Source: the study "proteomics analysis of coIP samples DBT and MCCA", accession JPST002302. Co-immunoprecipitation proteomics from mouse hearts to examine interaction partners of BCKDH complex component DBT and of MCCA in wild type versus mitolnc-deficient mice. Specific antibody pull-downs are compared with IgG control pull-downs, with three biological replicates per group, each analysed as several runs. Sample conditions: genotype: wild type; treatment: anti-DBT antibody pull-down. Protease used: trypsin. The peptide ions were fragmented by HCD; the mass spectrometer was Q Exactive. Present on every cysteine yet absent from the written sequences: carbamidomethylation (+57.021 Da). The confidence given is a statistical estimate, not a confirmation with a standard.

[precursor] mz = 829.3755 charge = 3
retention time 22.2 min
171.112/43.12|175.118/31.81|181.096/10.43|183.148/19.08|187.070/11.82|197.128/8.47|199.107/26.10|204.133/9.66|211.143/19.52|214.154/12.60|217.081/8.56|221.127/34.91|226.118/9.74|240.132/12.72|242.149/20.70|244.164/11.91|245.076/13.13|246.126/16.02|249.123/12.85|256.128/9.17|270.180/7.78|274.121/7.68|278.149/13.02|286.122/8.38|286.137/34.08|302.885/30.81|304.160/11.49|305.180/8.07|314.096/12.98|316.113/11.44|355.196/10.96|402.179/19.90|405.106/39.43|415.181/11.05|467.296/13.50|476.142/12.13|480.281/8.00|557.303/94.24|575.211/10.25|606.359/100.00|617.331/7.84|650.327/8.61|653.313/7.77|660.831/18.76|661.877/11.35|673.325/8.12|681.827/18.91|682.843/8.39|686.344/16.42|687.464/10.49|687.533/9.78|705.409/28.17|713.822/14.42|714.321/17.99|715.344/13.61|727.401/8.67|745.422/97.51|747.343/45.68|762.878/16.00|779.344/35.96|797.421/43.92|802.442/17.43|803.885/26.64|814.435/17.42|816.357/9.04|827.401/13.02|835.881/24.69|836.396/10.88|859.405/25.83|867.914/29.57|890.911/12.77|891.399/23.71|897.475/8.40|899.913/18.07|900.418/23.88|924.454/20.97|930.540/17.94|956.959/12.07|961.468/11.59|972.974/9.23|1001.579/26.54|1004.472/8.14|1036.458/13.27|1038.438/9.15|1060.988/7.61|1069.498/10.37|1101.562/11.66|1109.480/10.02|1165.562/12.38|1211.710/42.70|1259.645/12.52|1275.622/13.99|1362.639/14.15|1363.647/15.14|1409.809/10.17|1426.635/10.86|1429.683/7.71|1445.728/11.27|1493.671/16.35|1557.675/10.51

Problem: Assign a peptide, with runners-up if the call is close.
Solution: VADECIQIMGGM(+15.99)GFM(+15.99)KEPGVER
Probability correct: 99%

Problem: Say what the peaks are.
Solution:
y1	175.118
y2	304.160
y5	557.303
y6	686.344
y7	814.435
y8	961.468
y10	1165.562
y13	1426.635
y13²⁺	713.822
y14	1557.675
y14²⁺	779.344
y15²⁺	835.881
y16²⁺	899.913
y18²⁺	1036.458
b2	171.112
b3	286.137
b4	415.181
b5	575.211
b7	816.357
y7-NH3	797.421
y8-CH4SO	897.475
y10-CH4SO	1101.562
y13-CH4SO	1362.639
y13-CH4SO²⁺	681.827
y14-CH4SO	1493.671
y14-CH4SO²⁺	747.343
y15-CH4SO²⁺	803.885
y16-CH4SO²⁺	867.914
y16-H2O²⁺	890.911
y16-NH3²⁺	891.399
y18-CH4SO²⁺	1004.472
int. ADE	316.113
int. KEP	355.196
int. CIQ	402.179
int. DEC	405.106
int. ADEC	476.142
y13²⁺ isotope	714.321
y16²⁺ isotope	900.418
y13-CH4SO isotope	1363.647